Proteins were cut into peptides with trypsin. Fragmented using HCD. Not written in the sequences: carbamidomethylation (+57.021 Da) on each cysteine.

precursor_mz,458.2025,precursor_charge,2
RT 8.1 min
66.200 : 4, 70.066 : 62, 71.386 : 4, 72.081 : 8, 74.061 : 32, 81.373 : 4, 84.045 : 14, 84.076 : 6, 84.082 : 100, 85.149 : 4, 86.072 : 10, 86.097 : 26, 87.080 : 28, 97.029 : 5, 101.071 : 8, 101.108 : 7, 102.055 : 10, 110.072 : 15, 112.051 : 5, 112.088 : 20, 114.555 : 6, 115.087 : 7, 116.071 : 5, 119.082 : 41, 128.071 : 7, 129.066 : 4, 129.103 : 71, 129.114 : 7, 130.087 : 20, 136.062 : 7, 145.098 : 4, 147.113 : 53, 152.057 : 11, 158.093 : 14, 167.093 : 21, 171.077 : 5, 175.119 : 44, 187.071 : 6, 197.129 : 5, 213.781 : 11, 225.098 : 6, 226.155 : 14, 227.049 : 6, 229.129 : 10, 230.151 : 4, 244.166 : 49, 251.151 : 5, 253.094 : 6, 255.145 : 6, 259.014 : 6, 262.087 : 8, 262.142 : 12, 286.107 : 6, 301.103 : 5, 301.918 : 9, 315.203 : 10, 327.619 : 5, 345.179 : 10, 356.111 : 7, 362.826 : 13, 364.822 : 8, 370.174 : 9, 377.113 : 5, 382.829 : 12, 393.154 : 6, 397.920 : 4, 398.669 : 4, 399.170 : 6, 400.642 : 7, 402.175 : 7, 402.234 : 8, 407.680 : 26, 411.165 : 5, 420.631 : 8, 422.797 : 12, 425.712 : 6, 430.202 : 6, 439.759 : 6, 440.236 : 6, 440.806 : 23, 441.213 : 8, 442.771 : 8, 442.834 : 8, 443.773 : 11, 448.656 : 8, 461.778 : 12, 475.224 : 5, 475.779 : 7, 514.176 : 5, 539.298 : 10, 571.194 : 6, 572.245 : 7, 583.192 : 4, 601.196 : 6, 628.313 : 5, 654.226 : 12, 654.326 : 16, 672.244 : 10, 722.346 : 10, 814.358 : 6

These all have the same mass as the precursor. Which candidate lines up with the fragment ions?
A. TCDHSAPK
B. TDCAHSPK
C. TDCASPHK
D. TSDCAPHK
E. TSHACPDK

Answer: A

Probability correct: 99%
Annotation: 84.082 Imm-K-NH3, 129.103 y1-H2O, 70.066 Imm-P, 147.113 y1, 244.166 y2, 74.061 a1, 407.680 y7^2, 130.087 y1-NH3, 654.326 y6, 110.072 Imm-H, 226.155 y2-H2O, 654.226 b6-H2O, 672.244 b6, 315.203 y3, 539.298 y5, 262.087 b2, 402.234 y4, 101.108 Imm-K, 814.358 y7, 601.196 b5, 399.170 y7-NH3^2, 377.113 b3, 411.165 internal DHSA, 327.619 b6-H2O^2, 301.103 b5^2, 514.176 b4, 583.192 b5-H2O, 398.669 y7-H2O^2